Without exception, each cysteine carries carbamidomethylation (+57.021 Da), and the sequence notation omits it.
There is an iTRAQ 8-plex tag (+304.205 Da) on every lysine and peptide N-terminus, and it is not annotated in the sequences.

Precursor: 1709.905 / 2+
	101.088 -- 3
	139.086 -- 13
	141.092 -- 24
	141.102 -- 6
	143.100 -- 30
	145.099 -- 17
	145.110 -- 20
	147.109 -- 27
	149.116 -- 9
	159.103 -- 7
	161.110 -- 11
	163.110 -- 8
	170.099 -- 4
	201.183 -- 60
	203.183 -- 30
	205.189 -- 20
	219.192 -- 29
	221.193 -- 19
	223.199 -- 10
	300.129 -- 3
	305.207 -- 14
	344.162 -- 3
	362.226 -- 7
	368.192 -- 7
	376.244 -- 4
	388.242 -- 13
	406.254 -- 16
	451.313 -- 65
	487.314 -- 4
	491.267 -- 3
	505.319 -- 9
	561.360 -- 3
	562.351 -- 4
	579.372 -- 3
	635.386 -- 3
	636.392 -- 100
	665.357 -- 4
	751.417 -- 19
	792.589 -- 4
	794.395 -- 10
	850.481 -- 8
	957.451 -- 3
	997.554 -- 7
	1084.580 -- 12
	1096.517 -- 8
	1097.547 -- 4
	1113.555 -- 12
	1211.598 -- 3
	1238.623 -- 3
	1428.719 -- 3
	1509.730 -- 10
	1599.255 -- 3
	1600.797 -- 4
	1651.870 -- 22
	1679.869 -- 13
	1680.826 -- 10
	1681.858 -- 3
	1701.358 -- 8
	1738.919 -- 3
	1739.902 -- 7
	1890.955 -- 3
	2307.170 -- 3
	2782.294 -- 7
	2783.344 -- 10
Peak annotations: 451.31 (y1 +K); 579.37 (y2 +Q); 636.39 (y3 +G); 751.42 (y4 +D); 850.48 (y5 +V); 997.55 (y6 +F); 1084.58 (y7 +S); 1739.90 (y14); 406.25 (b1 +T); 505.32 (b2 +V); 665.36 (b3 +C); 794.40 (b4 +E); 957.45 (b5 +Y); 1113.56 (b6 +R); 1509.73 (b10); 1679.87 (b12 +GI); 1211.60 (b20^2); 2783.34 (b23 +FVD); 561.36 (y2-H2O); 562.35 (y2-NH3); 487.31 (b2-H2O); 1096.52 (b6-NH3); 1651.87 (a12); 1701.36 (precursor-NH3^2); 305.21 (tag ion)
Call: TVCEYRPGLEGIPAAQ[+0.9840]SSISFVDGQK
Confidence: 0.80
Other candidates: TVCEYRPGLEGIPAAQSSISFVDGQK selected as M+1 - 0.10
A deamidated peptide is hard to tell from a heavier isotope of the unmodified one.
From protein: Citrate synthase (MAE_05230, B0JP34) | Position in protein: 2-27 | Organism: Microcystis aeruginosa | Observed mass: 3417.795 Da

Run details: The specimen is from Microcystis aeruginosa. Recorded for this sample: strain: FACHB-905; material: cells; medium: BG-11 with varied phosphorus; time: 7 days; mixed conditions: phosphorus 5.4 mg/L (2 replicates), 0.054 mg/L (3 replicates), 0 mg/L (3 replicates); fraction: SCX fraction 9. The protease here was trypsin. Tandem mass spectra were obtained on Q Exactive HF by means of HCD fragmentation.